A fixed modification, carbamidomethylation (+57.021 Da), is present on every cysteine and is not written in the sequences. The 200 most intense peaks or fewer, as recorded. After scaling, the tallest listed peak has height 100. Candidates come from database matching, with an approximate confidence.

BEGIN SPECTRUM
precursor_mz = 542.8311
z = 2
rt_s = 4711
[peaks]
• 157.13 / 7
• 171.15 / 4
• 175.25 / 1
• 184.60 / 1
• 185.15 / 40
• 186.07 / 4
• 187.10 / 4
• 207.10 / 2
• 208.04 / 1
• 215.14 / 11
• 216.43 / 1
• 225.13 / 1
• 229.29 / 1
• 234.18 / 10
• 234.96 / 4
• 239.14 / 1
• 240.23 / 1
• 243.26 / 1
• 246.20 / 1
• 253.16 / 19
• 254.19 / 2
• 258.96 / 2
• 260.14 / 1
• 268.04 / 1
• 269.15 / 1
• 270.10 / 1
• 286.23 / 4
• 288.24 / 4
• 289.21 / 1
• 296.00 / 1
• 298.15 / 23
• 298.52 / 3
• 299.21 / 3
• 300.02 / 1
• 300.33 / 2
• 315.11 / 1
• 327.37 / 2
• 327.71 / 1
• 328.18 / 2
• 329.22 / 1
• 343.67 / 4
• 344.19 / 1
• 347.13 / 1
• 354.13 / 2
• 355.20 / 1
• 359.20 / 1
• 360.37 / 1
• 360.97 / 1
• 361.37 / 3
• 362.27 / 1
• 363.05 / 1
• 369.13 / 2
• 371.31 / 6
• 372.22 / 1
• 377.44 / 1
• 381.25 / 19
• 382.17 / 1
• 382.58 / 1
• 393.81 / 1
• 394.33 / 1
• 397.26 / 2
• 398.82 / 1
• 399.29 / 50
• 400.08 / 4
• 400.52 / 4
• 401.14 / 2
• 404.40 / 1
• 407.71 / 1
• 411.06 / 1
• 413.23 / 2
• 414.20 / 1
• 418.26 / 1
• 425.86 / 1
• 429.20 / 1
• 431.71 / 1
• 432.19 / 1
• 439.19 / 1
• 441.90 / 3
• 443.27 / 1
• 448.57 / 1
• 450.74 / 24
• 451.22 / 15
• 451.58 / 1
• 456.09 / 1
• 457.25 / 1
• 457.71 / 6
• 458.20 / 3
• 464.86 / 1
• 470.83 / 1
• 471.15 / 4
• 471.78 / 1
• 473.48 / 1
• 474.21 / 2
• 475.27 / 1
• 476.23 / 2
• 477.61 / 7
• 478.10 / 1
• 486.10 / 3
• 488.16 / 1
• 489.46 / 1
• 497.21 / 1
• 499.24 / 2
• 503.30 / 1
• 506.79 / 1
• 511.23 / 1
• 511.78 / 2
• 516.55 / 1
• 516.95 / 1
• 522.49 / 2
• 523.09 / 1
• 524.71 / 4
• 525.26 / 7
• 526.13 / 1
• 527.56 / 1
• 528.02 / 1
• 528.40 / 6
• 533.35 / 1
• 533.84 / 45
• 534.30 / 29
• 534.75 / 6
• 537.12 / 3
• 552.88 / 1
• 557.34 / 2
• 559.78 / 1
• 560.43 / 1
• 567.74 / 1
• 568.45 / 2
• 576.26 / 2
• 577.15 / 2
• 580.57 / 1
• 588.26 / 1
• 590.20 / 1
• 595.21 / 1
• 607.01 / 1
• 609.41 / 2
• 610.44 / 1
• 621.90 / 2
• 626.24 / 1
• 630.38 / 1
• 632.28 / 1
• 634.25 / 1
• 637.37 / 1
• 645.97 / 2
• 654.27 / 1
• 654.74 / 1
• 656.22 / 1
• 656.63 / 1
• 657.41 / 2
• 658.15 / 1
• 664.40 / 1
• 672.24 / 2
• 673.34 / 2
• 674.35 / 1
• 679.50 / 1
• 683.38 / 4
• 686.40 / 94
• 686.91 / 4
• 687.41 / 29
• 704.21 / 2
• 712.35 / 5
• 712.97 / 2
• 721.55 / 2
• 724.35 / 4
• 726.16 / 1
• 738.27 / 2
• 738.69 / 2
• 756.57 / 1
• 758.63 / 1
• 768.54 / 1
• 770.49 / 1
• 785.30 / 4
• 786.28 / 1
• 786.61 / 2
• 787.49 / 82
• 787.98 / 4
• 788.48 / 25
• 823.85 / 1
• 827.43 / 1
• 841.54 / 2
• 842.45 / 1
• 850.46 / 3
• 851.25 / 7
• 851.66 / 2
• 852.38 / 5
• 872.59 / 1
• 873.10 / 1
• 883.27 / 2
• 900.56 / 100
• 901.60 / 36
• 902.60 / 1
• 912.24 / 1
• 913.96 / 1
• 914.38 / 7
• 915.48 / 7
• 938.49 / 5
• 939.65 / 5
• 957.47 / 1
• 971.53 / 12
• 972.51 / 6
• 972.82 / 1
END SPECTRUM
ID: IAITPIDTLK (99%)
Modifications: none; Formula: C50H89N11O15; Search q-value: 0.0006; Neutral mass: 1083.648 Da; Residues the ladder does not order: P5-D7, T8-L9
Identified fragments:
  900.56 y8
  686.40 y6
  787.49 y7
  399.29 b4
  533.84 precursor-18^2
  185.15 b2
  901.60 y8 iso1
  450.74 y8^2
  298.15 b3
  381.25 b4-18
  971.53 y9
  157.13 a2
  972.51 y9 iso1
  371.31 a4
  938.49 b9
  724.35 b7
  361.37 y3
  382.17 b4-18 iso1
  362.27 y3 iso1

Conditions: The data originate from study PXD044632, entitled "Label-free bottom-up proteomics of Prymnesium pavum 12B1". Organism(s): Prymnesium parvum. The sample: strain: 12B1; material: lyophilized cell pellet; extract: tryptic peptides (urea/SDS lysate). The digesting enzyme was trypsin. Fragmentation was carried out by CID, with Orbitrap Fusion as the instrument. Fragment masses are of low resolution, good to about 0.5 m/z.